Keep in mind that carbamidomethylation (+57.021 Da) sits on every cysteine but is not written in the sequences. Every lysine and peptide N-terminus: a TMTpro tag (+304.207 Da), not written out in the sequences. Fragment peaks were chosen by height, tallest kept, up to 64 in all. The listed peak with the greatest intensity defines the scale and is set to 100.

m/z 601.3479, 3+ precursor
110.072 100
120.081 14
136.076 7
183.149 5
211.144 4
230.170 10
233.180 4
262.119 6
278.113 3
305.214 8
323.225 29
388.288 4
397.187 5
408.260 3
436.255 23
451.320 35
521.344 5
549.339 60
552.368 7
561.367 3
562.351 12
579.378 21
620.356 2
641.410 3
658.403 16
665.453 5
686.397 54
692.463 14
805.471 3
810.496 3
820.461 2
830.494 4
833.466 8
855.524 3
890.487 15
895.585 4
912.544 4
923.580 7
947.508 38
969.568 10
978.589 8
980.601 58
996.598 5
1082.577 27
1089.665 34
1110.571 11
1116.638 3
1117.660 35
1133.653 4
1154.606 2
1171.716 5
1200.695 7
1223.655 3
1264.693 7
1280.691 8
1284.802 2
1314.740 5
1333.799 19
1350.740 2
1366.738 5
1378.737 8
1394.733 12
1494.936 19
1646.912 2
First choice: MLHFGGYLQK
Chance of being right: 99%
Modified residues: only the fixed ones
Calculated mass: 1801.0206 Da
Precursor mass error: +0.7 ppm
Protein: Troponin T, cardiac muscle isoform X1 (TNNT2, A0A9F2N9I6)
Protein's organism: Python bivittatus
Labelled peaks:
110.072 100 imm. H
120.081 14 imm. F
136.076 7 imm. Y
183.149 5 n/a
211.144 4 n/a
230.170 10 n/a
233.180 4 n/a
262.119 6 int(FGG)
278.113 3 int(GGY)
305.214 8 whole tag
323.225 29 n/a
388.288 4 n/a
397.187 5 n/a
408.260 3 a1+
436.255 23 b1+
451.320 35 y1+
521.344 5 a2+
549.339 60 b2+
552.368 7 n/a
561.367 3 y2-H2O+
562.351 12 y2-NH3+
579.378 21 y2+
620.356 2 n/a
641.410 3 n/a
658.403 16 a3+
665.453 5 n/a
686.397 54 b3+
692.463 14 y3+
805.471 3 a4+
810.496 3 n/a
820.461 2 n/a
830.494 4 n/a
833.466 8 b4+
855.524 3 y4+
890.487 15 b5+
895.585 4 n/a
912.544 4 y5+
923.580 7 n/a
947.508 38 b6+
969.568 10 y6+
978.589 8 n/a
980.601 58 n/a
996.598 5 n/a
1082.577 27 a7+
1089.665 34 n/a
1110.571 11 b7+
1116.638 3 y7+
1117.660 35 n/a
1133.653 4 n/a
1154.606 2 n/a
1171.716 5 n/a
1200.695 7 n/a
1223.655 3 b8+
1264.693 7 n/a
1280.691 8 n/a
1284.802 2 n/a
1314.740 5 n/a
1333.799 19 n/a
1350.740 2 n/a
1366.738 5 n/a
1378.737 8 n/a
1394.733 12 n/a
1494.936 19 n/a
1646.912 2 n/a

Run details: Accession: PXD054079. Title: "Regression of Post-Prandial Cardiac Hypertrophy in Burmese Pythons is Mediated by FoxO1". The sample under study is from Python bivittatus. Sample conditions: material: heart ventricle tissue; mixed: pooled feeding timepoints (TMT multiplex). Enzyme: trypsin. Run on Q Exactive HF-X. The software merged each recognised isotope cluster into one peak at charge 1.